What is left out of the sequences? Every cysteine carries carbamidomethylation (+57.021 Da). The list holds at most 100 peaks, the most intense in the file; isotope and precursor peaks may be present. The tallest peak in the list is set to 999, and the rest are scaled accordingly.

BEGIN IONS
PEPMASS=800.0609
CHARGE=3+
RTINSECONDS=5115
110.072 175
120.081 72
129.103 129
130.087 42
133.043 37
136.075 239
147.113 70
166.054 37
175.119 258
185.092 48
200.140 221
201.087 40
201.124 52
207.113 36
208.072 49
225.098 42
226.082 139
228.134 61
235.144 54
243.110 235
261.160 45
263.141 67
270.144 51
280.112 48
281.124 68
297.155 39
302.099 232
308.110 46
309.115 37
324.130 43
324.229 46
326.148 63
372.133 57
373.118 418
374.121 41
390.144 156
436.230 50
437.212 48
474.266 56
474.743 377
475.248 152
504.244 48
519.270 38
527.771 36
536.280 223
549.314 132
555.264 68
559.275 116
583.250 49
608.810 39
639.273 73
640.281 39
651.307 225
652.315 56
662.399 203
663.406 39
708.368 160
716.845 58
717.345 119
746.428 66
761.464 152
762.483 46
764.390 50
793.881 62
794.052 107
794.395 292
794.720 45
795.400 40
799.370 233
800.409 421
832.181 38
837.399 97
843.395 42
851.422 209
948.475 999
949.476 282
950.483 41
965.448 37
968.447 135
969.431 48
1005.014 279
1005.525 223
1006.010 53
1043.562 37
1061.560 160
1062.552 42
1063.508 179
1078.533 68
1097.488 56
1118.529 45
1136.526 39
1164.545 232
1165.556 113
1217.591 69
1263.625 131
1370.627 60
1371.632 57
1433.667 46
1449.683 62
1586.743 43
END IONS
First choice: QNM(+15.99)PLLVHGEVTDPSIDVFDR, probability 0.99
Mods: oxidation on M3; Calculated monoisotopic mass: 2397.1635 Da; Precursor mass error: -1.1 ppm; Matched intensity: 59%; From protein: Dihydroorotase, mitochondrial (PYR4, O04904); Protein positions: 161-181; Neutral mass: 2397.161 Da
Annotation:
110.072: imm H
120.081: imm F
175.119: y1
185.092: internal PS
201.124: internal VT
225.098: b2-H2O
226.082: b2-NH3
243.110: b2
324.130: internal HGE
324.229: internal PLL
326.148: b3-CH4SO
372.133: b3-H2O
373.118: b3-NH3
374.121: b3-NH3 M+1
390.144: b3
437.212: y3
474.743: y8++
475.248: y8++ M+1
536.280: y4
559.275: b10-H2O++
583.250: b5-NH3
608.810: b11-H2O++
651.307: y5
652.315: y5 M+1
716.845: b13-H2O++
717.345: b13-NH3++
764.390: y6
793.881: y14++
794.052: p-H2O+++
794.395: p-NH3+++
843.395: y15++
851.422: y7
948.475: y8
949.476: y8 M+1
950.483: y8 M+2
1005.014: y18++
1063.508: y9
1078.533: y19++
1118.529: b10-NH3
1164.545: y10
1165.556: y10 M+1
1217.591: b11-NH3
1263.625: y11
1433.667: b13-NH3
1449.683: y13
1586.743: y14

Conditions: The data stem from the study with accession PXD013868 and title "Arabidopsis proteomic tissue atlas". The sample derives from Arabidopsis thaliana. Recorded for this sample: strain: Columbia-0; genotype: wild type. The sample was digested using trypsin. Fragmentation by HCD; spectra measured on Q Exactive HF.